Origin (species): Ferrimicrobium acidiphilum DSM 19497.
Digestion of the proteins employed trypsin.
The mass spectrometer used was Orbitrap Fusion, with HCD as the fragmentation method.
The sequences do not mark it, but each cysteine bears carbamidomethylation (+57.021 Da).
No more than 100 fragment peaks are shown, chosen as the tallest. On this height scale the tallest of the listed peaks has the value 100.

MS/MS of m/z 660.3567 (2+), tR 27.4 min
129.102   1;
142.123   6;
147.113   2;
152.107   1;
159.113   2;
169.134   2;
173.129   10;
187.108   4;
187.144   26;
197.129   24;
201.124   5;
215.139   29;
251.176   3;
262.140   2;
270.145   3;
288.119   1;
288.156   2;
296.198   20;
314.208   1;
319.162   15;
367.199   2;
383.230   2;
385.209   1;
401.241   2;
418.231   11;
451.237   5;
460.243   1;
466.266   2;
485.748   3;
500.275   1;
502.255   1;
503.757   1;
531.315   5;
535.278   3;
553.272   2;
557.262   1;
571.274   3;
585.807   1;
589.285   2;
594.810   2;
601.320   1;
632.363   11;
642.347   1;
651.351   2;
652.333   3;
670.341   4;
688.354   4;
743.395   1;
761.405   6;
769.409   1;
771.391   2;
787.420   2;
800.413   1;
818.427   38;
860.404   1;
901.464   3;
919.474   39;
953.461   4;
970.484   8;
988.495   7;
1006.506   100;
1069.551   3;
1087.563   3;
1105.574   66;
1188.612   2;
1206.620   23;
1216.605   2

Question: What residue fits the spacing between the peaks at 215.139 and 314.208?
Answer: Measured gap 99.069 versus residue mass 99.068: a match to valine (V).

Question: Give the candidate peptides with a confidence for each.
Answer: ITVSTGETLVGDK (prob. 99%)

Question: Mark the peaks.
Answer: 129.102 [y1-H2O], 147.113 [y1], 159.113 [VS-CO internal], 173.129 [TV-CO internal], 187.108 [VS internal], 187.144 [a2], 197.129 [b2-H2O], 201.124 [TV internal], 215.139 [b2], 262.140 [y2], 270.145 [TVS-H2O internal], 288.119 [TGE internal], 288.156 [TVS internal], 296.198 [b3-H2O], 314.208 [b3], 319.162 [y3], 383.230 [b4-H2O], 385.209 [LVGD internal], 401.241 [b4], 418.231 [y4], 451.237 [y9-H2O²⁺], 460.243 [y9²⁺], 503.757 [y10²⁺], 531.315 [y5], 594.810 [y12-H2O²⁺], 632.363 [y6], 651.351 [prec-H2O²⁺], 670.341 [b7-H2O], 688.354 [b7], 743.395 [y7-H2O], 761.405 [y7], 771.391 [b8-H2O], 800.413 [y8-H2O], 818.427 [y8], 901.464 [y9-H2O], 919.474 [y9], 988.495 [y10-H2O], 1006.506 [y10], 1087.563 [y11-H2O], 1105.574 [y11], 1188.612 [y12-H2O], 1206.620 [y12]

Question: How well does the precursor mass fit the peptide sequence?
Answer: The m/z calculates to 660.3563, so the error is +0.6 ppm.

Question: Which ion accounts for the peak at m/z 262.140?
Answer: What appears at m/z 262.140 is y2, namely the last 2 residues (DK), charge 1+.